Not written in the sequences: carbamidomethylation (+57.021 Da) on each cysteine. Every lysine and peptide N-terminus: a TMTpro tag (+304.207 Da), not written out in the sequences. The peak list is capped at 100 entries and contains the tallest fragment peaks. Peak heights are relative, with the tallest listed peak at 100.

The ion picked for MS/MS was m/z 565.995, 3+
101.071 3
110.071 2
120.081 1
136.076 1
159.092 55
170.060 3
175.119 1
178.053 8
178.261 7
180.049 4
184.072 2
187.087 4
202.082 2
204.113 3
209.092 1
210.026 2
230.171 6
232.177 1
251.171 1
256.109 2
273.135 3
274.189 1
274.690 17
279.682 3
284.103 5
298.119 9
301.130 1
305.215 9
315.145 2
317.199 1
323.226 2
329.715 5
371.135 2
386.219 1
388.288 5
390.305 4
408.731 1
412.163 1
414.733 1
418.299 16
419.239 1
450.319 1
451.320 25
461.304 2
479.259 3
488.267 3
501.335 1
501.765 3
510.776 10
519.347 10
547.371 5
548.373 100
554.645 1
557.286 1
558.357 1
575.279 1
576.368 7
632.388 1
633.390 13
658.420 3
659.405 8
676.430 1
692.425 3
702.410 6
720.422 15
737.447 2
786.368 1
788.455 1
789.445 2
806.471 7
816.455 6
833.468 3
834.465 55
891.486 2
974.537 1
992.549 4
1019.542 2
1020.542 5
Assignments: 548.373 -> y2; 159.092 -> imm(W); 834.465 -> b6; 451.320 -> y1; 274.690 -> y2^2+; 418.299 -> b1; 720.422 -> b5; 633.390 -> b4; 519.347 -> b2; 305.215 -> cleaved tag; 659.405 -> y3-NH3; 576.368 -> b3; 806.471 -> a6; 702.410 -> b5-H2O; 816.455 -> b6-H2O; 1020.542 -> b7; 390.305 -> a1; 992.549 -> a7; 101.071 -> imm(Q); 692.425 -> a5; 658.420 -> y3-H2O; 273.135 -> internal-NW-CO; 315.145 -> internal-WQ; 184.072 -> internal-SN-H2O; 202.082 -> internal-SN; 301.130 -> internal-NW; 676.430 -> y3; 501.335 -> b2-H2O; 558.357 -> b3-H2O
Best hit: LTGGSNWQPK (0.99)
Mods: only the fixed ones | Elemental formula: C64[13C]14H124N16[15N]4O21 | Intensity explained: 75% | Backbone bonds with an ion: 9 of 9 | Protein: Phosphatidylinositol-binding clathrin assembly protein (Picalm, Q7M6Y3) | Protein's organism: Mus musculus | Observed mass: 1694.963 Da

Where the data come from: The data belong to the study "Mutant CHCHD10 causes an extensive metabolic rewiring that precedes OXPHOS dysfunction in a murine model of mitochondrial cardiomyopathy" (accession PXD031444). Organism: Mus musculus. Sample conditions: material: heart. For digestion, trypsin was used. Fragment spectra were generated by HCD and measured on Orbitrap Fusion Lumos.